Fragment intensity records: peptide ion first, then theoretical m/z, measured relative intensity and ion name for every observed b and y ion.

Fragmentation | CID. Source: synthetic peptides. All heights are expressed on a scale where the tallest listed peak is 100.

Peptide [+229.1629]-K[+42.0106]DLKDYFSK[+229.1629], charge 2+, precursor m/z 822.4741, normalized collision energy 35
376.2757 <21> y1
400.2757 <2> b1
463.3078 <19> y2
610.3762 <14> y3
622.8398 <2> y8 2+
628.3867 <1> b3
634.8398 <1> b8 2+
756.4817 <18> b4
773.4395 <100> y4
871.5087 <83> b5
888.4664 <20> y5
1034.5720 <10> b6
1129.6455 <3> y7
1181.6404 <12> b7
1244.6724 <2> y8
1268.6724 <9> b8

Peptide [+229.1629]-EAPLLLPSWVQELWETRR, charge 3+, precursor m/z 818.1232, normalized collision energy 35
331.2201 <7> y2
359.2128 <20> b1
374.1985 <1> y5 2+
430.2499 <34> b2
432.2677 <8> y3
495.2618 <3> y7 2+
527.3027 <3> b3
559.2911 <3> y8 2+
561.3104 <3> y4
608.8253 <5> y9 2+
640.3867 <25> b4
701.8649 <3> y10 2+
745.3810 <3> y11 2+
747.3896 <11> y5
753.4708 <59> b5
793.9073 <23> y12 2+
850.4493 <9> y13 2+
860.4737 <6> y6
866.5549 <73> b6
906.9914 <6> y14 2+
963.6076 <6> b7
989.5163 <3> y7
1012.0598 <100> y16 2+
1047.5784 <80> y17 2+
1050.6396 <8> b8
1117.5748 <6> y8
1139.6252 <23> b17 2+
1216.6433 <1> y9
1236.7190 <3> b9
1335.7874 <4> b10
1402.7227 <1> y10
1463.8459 <1> b11
1586.8074 <5> y12
1592.8885 <4> b12
1705.9727 <2> b13

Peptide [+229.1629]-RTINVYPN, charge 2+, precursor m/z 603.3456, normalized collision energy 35
230.1135 <43> y2
357.7266 <8> b4 2+
386.2713 <2> b1
393.1768 <25> y3
407.2608 <25> b5 2+
487.3190 <4> b2
488.7925 <100> b6 2+
492.2453 <3> y4
537.3189 <32> b7 2+
714.4460 <5> b4
719.3723 <3> y6
813.5144 <27> b5
976.5778 <97> b6

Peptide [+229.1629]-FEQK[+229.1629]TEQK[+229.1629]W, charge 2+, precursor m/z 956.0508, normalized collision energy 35
377.2386 <5> b1
506.2812 <12> b2
546.8263 <2> b5 2+
562.3550 <12> y2
611.3476 <4> b6 2+
634.3398 <7> b3
639.3845 <4> y6 2+
675.3769 <6> b7 2+
690.4136 <24> y3
703.4138 <26> y7 2+
767.9351 <10> y8 2+
819.4562 <9> y4
854.0059 <100> b8 2+
920.5039 <23> y5
991.5977 <13> b4
1092.6454 <7> b5
1221.6880 <35> b6
1277.7618 <10> y6
1349.7466 <15> b7
1405.8203 <10> y7
1534.8629 <8> y8

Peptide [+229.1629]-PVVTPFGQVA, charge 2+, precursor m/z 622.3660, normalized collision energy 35
426.2914 <27> b2
525.3598 <100> b3
626.4075 <18> b4
719.3723 <45> y7
818.4407 <9> y8
870.5287 <18> b6
1055.6086 <55> b8

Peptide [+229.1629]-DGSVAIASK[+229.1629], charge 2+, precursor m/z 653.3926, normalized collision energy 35
345.1971 <35> b1
376.2757 <31> y1
402.2186 <12> b2
463.3078 <59> y2
481.2976 <2> y8 2+
489.2506 <49> b3
534.3448 <100> y3
588.3190 <74> b4
647.4290 <27> y4
659.3562 <59> b5
718.4661 <78> y5
772.4402 <66> b6
817.5345 <25> y6
843.4774 <40> b7
904.5665 <11> y7
930.5094 <13> b8
961.5880 <41> y8

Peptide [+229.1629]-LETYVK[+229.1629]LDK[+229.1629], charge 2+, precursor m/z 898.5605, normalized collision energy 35
343.2543 <7> b1
376.2757 <56> y1
472.2969 <15> b2
481.3260 <2> y4 2+
491.3027 <8> y2
530.8602 <2> y5 2+
573.3445 <9> b3
596.8707 <7> b6 2+
604.3867 <10> y3
612.3918 <4> y6 2+
653.4128 <6> b7 2+
662.9156 <15> y7 2+
710.9262 <100> b8 2+
727.4370 <7> y8 2+
736.4079 <15> b4
835.4763 <18> b5
961.6447 <21> y4
1060.7130 <15> y5
1192.7341 <16> b6
1223.7764 <11> y6
1305.8182 <10> b7
1324.8241 <17> y7
1420.8452 <75> b8
1453.8667 <12> y8

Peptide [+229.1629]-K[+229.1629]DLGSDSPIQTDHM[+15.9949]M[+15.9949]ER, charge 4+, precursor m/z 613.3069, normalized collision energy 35
351.7312 <4> b2 2+
368.1493 <2> y5 2+
476.1866 <1> y7 2+
537.8134 <5> b6 2+
581.3294 <19> b7 2+
583.5908 <1> y15 3+
587.4281 <4> b1
596.7579 <3> y9 2+
598.2324 <100> y4
667.3435 <1> b14 3+
686.3978 <3> b9 2+
688.8003 <2> y11 2+
735.2913 <2> y5
750.4271 <2> b10 2+
759.3695 <3> b16 3+
850.3182 <1> y6
858.4644 <4> b12 2+
874.8826 <2> y15 2+

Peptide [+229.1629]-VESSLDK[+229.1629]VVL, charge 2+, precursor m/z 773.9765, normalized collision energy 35
329.2386 <7> b1
330.2387 <1> y3
458.2812 <12> b2
545.3132 <4> b3
609.3607 <32> b7 2+
609.8608 <16> y9 2+
632.3453 <4> b4
658.8950 <100> b8 2+
687.4966 <43> y4
708.4291 <63> b9 2+
745.4293 <4> b5
802.5236 <5> y5
860.4563 <56> b6
915.6076 <3> y6
1002.6396 <4> y7
1089.6716 <12> y8
1218.7142 <11> y9

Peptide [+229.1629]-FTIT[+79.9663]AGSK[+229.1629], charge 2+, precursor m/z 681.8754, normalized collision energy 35
376.2757 <15> y1
377.2386 <12> b1
463.3078 <7> y2
478.2863 <11> b2
520.3292 <29> y3
591.3663 <100> y4
772.3804 <11> y5
843.4215 <5> b5
885.4644 <3> y6
900.4429 <4> b6
986.5121 <6> y7
987.4750 <4> b7

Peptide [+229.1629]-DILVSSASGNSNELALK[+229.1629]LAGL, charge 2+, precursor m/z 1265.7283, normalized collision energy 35
458.2812 <19> b2
571.3653 <45> b3
670.4337 <40> b4
730.5024 <21> y5
757.4657 <20> b5
843.5865 <15> y6
844.4977 <15> b6
887.4990 <1> y16 2+
914.6236 <21> y7
915.5349 <22> b7
1002.5669 <20> b8
1027.7076 <17> y8
1037.0913 <4> y19 2+
1059.5884 <6> b9
1079.6096 <100> b17 2+
1093.6333 <4> y20 2+
1136.1516 <83> b18 2+
1156.7502 <10> y9
1171.6702 <98> b19 2+
1173.6312 <15> b10
1200.1809 <30> b20 2+
1270.7932 <2> y10
1357.8252 <15> y11
1374.7063 <6> b12
1471.8682 <10> y12
1503.7488 <15> b13
1528.8896 <20> y13
1615.9216 <32> y14
1616.8329 <27> b14
1686.9587 <15> y15
1687.8700 <18> b15
1773.9908 <17> y16
1800.9541 <12> b16
1861.0228 <39> y17
1960.0912 <11> y18

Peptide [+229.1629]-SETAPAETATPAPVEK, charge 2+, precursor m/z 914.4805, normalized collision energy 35
317.2022 <9> b1
446.2448 <71> b2
543.3137 <5> y5
618.3297 <15> b4
640.3665 <1> y6
691.8618 <67> y14 2+
741.4141 <2> y7
756.3831 <1> y15 2+
786.4195 <36> b6
1042.5415 <16> y10
1087.5469 <2> b9
1188.5946 <4> b10
1210.6313 <6> y12
1285.6473 <10> b11
1382.7162 <100> y14
1453.7372 <6> b13
1511.7588 <4> y15